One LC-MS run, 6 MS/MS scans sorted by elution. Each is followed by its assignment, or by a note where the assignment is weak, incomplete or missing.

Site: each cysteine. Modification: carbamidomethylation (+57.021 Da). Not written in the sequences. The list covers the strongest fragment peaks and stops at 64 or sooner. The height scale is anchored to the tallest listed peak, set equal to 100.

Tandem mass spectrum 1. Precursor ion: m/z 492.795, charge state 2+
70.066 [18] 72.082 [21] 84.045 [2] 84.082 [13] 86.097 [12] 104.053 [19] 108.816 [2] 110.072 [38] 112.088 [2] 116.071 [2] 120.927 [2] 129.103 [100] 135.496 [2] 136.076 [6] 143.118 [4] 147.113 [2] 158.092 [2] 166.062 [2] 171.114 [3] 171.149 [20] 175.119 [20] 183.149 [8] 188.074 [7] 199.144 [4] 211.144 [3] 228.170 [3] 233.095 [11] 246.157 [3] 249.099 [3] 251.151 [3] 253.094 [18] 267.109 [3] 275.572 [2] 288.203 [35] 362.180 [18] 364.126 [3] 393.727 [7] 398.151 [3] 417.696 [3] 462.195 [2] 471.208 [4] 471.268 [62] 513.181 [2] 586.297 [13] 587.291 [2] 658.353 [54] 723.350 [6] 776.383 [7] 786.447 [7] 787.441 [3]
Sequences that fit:
1. VVKPTGDLR [0.50]
What each peak is:
70.066 [18][immonium P] 72.082 [21][immonium V] 84.045 [2][?] 84.082 [13][immonium K-NH3] 86.097 [12][immonium L/I] 104.053 [19][?] 108.816 [2][?] 110.072 [38][?] 112.088 [2][immonium R-NH3] 116.071 [2][?] 120.927 [2][?] 129.103 [100][?] 135.496 [2][?] 136.076 [6][?] 143.118 [4][?] 147.113 [2][?] 158.092 [2][y1-NH3] 166.062 [2][?] 171.114 [3][?] 171.149 [20][a2] 175.119 [20][y1] 183.149 [8][?] 188.074 [7][?] 199.144 [4][b2] 211.144 [3][?] 228.170 [3][?] 233.095 [11][?] 246.157 [3][?] 249.099 [3][?] 251.151 [3][?] 253.094 [18][?] 267.109 [3][?] 275.572 [2][?] 288.203 [35][y2] 362.180 [18][?] 364.126 [3][?] 393.727 [7][y7 2+] 398.151 [3][?] 417.696 [3][?] 462.195 [2][?] 471.208 [4][?] 471.268 [62][?] 513.181 [2][?] 586.297 [13][?] 587.291 [2][?] 658.353 [54][y6] 723.350 [6][?] 776.383 [7][?] 786.447 [7][y7] 787.441 [3][?]

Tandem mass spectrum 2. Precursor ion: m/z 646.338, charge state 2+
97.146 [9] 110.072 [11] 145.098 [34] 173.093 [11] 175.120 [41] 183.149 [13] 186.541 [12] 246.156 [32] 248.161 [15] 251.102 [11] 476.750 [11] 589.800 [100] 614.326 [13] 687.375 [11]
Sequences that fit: unidentified

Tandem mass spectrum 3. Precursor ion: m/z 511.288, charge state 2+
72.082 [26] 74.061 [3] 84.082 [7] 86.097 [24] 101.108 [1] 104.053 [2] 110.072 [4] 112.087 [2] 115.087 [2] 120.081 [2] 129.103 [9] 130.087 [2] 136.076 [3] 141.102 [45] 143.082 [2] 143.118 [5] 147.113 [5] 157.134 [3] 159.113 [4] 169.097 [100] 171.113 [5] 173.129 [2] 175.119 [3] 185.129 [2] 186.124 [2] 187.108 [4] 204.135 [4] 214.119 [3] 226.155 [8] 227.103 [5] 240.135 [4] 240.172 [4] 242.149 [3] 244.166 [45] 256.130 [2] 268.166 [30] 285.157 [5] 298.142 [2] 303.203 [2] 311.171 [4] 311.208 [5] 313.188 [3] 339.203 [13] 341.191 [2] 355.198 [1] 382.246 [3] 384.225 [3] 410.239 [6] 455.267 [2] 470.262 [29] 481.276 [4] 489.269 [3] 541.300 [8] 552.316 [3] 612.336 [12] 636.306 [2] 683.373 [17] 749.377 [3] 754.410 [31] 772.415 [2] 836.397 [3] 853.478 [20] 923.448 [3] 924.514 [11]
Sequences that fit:
1. PAVAAAAPEPK [0.90]
What each peak is:
72.082 [26][immonium V] 74.061 [3][?] 84.082 [7][immonium K-NH3] 86.097 [24][?] 101.108 [1][immonium K] 104.053 [2][?] 110.072 [4][?] 112.087 [2][?] 115.087 [2][int AA-CO] 120.081 [2][?] 129.103 [9][y1-H2O] 130.087 [2][y1-NH3] 136.076 [3][?] 141.102 [45][a2] 143.082 [2][int AA] 143.118 [5][int AV-CO] 147.113 [5][y1] 157.134 [3][?] 159.113 [4][?] 169.097 [100][b2] 171.113 [5][int AV] 173.129 [2][?] 175.119 [3][?] 185.129 [2][?] 186.124 [2][?] 187.108 [4][?] 204.135 [4][?] 214.119 [3][int AAA] 226.155 [8][y2-H2O] 227.103 [5][int PE] 240.135 [4][int AAP] 240.172 [4][a3] 242.149 [3][int AVA] 244.166 [45][y2] 256.130 [2][?] 268.166 [30][b3] 285.157 [5][int AAAA] 298.142 [2][int APE] 303.203 [2][?] 311.171 [4][int AAAP] 311.208 [5][a4] 313.188 [3][int AVAA] 339.203 [13][b4] 341.191 [2][?] 355.198 [1][y3-H2O] 382.246 [3][a5] 384.225 [3][?] 410.239 [6][b5] 455.267 [2][?] 470.262 [29][y4] 481.276 [4][b6] 489.269 [3][?] 541.300 [8][y5] 552.316 [3][b7] 612.336 [12][y6] 636.306 [2][?] 683.373 [17][y7] 749.377 [3][?] 754.410 [31][y8] 772.415 [2][?] 836.397 [3][?] 853.478 [20][y9] 923.448 [3][?] 924.514 [11][y10]
Likely also present: VSSLM[Oxidation]GEVGK (2+, m/z 511.76): 187.11 = b2; 204.14 = y2; 303.20 = y3; 489.27 = y5; 636.31 = y6; 923.45 = y9

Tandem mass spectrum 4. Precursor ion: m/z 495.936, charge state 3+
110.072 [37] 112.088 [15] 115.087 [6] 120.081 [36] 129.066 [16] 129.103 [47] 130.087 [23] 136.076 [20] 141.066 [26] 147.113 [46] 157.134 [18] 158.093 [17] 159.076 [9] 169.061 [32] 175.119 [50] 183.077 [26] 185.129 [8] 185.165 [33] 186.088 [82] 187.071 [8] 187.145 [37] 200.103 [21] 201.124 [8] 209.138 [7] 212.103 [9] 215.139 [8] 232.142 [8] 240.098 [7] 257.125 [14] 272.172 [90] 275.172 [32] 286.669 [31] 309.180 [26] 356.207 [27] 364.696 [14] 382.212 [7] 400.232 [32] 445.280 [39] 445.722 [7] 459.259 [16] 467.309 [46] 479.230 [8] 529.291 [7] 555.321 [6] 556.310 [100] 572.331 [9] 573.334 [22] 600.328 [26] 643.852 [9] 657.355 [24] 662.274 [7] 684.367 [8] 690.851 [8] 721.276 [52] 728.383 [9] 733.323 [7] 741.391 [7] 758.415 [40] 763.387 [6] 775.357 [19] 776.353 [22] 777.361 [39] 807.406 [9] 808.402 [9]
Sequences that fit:
1. AQRPFQGQQGLGAK [0.90]
What each peak is:
110.072 [37][?] 112.088 [15][immonium R-NH3] 115.087 [6][?] 120.081 [36][immonium F] 129.066 [16][?] 129.103 [47][y1-H2O] 130.087 [23][y1-NH3] 136.076 [20][?] 141.066 [26][?] 147.113 [46][y1] 157.134 [18][?] 158.093 [17][?] 159.076 [9][?] 169.061 [32][?] 175.119 [50][?] 183.077 [26][b2-NH3] 185.129 [8][?] 185.165 [33][?] 186.088 [82][?] 187.071 [8][?] 187.145 [37][?] 200.103 [21][b2] 201.124 [8][y2-NH3] 209.138 [7][?] 212.103 [9][?] 215.139 [8][?] 232.142 [8][?] 240.098 [7][?] 257.125 [14][?] 272.172 [90][?] 275.172 [32][y3] 286.669 [31][?] 309.180 [26][?] 356.207 [27][b3] 364.696 [14][b6 2+] 382.212 [7][?] 400.232 [32][?] 445.280 [39][y5] 445.722 [7][?] 459.259 [16][?] 467.309 [46][?] 479.230 [8][?] 529.291 [7][int QRPF] 555.321 [6][?] 556.310 [100][y6-NH3] 572.331 [9][a5] 573.334 [22][y6] 600.328 [26][b5] 643.852 [9][y12 2+] 657.355 [24][?] 662.274 [7][?] 684.367 [8][y7-NH3] 690.851 [8][?] 721.276 [52][?] 728.383 [9][b6] 733.323 [7][?] 741.391 [7][y8-NH3] 758.415 [40][y8] 763.387 [6][?] 775.357 [19][?] 776.353 [22][?] 777.361 [39][?] 807.406 [9][?] 808.402 [9][?]

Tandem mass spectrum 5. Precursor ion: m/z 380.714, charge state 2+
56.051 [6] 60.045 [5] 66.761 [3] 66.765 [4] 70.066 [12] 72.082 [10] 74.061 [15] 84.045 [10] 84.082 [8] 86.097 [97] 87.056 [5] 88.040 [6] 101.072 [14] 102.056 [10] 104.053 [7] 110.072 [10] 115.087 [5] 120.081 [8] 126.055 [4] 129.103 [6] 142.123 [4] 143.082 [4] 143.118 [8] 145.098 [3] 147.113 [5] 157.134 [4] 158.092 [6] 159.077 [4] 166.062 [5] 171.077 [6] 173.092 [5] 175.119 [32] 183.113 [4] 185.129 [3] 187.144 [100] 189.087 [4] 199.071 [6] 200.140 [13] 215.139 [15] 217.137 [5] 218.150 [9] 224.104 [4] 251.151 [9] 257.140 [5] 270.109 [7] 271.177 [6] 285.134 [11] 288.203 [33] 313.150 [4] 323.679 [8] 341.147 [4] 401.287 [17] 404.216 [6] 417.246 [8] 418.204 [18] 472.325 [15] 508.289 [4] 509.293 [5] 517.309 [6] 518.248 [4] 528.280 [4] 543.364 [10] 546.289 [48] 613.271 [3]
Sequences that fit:
1. TALADAAK [0.45]
What each peak is:
56.051 [6][?] 60.045 [5][?] 66.761 [3][?] 66.765 [4][?] 70.066 [12][?] 72.082 [10][?] 74.061 [15][a1] 84.045 [10][?] 84.082 [8][immonium K-NH3] 86.097 [97][immonium L/I] 87.056 [5][?] 88.040 [6][immonium D] 101.072 [14][?] 102.056 [10][?] 104.053 [7][?] 110.072 [10][?] 115.087 [5][?] 120.081 [8][?] 126.055 [4][?] 129.103 [6][y1-H2O] 142.123 [4][?] 143.082 [4][?] 143.118 [8][?] 145.098 [3][a2] 147.113 [5][y1] 157.134 [4][?] 158.092 [6][?] 159.077 [4][?] 166.062 [5][?] 171.077 [6][?] 173.092 [5][b2] 175.119 [32][?] 183.113 [4][?] 185.129 [3][?] 187.144 [100][?] 189.087 [4][?] 199.071 [6][?] 200.140 [13][y2-H2O] 215.139 [15][?] 217.137 [5][?] 218.150 [9][y2] 224.104 [4][?] 251.151 [9][?] 257.140 [5][?] 270.109 [7][?] 271.177 [6][y3-H2O] 285.134 [11][?] 288.203 [33][?] 313.150 [4][?] 323.679 [8][?] 341.147 [4][?] 401.287 [17][?] 404.216 [6][y4] 417.246 [8][?] 418.204 [18][?] 472.325 [15][?] 508.289 [4][?] 509.293 [5][?] 517.309 [6][?] 518.248 [4][?] 528.280 [4][?] 543.364 [10][?] 546.289 [48][?] 613.271 [3][?]

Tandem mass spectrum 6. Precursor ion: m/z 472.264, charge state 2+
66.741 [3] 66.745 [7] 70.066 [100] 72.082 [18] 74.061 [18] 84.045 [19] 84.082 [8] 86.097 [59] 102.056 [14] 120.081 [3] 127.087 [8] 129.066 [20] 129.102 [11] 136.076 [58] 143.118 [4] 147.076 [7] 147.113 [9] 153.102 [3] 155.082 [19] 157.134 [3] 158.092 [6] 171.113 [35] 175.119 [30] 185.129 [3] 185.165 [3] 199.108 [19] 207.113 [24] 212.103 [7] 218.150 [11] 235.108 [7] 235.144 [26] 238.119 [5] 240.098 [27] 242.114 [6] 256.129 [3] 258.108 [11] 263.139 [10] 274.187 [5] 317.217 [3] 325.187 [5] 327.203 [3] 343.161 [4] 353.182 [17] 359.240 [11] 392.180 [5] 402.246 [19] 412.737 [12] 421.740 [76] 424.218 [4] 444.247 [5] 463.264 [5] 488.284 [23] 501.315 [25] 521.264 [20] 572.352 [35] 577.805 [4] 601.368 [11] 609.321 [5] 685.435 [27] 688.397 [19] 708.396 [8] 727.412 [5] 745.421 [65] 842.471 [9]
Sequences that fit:
1. TPGSIEAIR [0.90]
What each peak is:
66.741 [3][?] 66.745 [7][?] 70.066 [100][immonium P] 72.082 [18][?] 74.061 [18][a1] 84.045 [19][immonium E-H2O] 84.082 [8][?] 86.097 [59][immonium L/I] 102.056 [14][immonium E] 120.081 [3][?] 127.087 [8][int PG-CO] 129.066 [20][?] 129.102 [11][?] 136.076 [58][?] 143.118 [4][?] 147.076 [7][?] 147.113 [9][?] 153.102 [3][?] 155.082 [19][int PG] 157.134 [3][int AI-CO] 158.092 [6][y1-NH3] 171.113 [35][a2] 175.119 [30][y1] 185.129 [3][int AI] 185.165 [3][?] 199.108 [19][b2] 207.113 [24][?] 212.103 [7][?] 218.150 [11][?] 235.108 [7][?] 235.144 [26][?] 238.119 [5][b3-H2O] 240.098 [27][?] 242.114 [6][int PGS] 256.129 [3][b3] 258.108 [11][?] 263.139 [10][?] 274.187 [5][?] 317.217 [3][?] 325.187 [5][?] 327.203 [3][?] 343.161 [4][b4] 353.182 [17][?] 359.240 [11][y3] 392.180 [5][?] 402.246 [19][?] 412.737 [12][y8-H2O 2+] 421.740 [76][y8 2+] 424.218 [4][?] 444.247 [5][?] 463.264 [5][?] 488.284 [23][y4] 501.315 [25][?] 521.264 [20][?] 572.352 [35][?] 577.805 [4][?] 601.368 [11][y5] 609.321 [5][?] 685.435 [27][?] 688.397 [19][y6] 708.396 [8][?] 727.412 [5][y7-H2O] 745.421 [65][y7] 842.471 [9][y8]

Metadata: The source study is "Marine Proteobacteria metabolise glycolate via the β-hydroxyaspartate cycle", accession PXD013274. Sample source (organism): Paracoccus denitrificans PD1222. Experimental condition: strain: PD1222; material: cells; time: mid-exponential phase; extract: SDS lysate, tryptic peptides (SP3). Proteolysis was carried out with trypsin. Spectra were acquired on Q Exactive.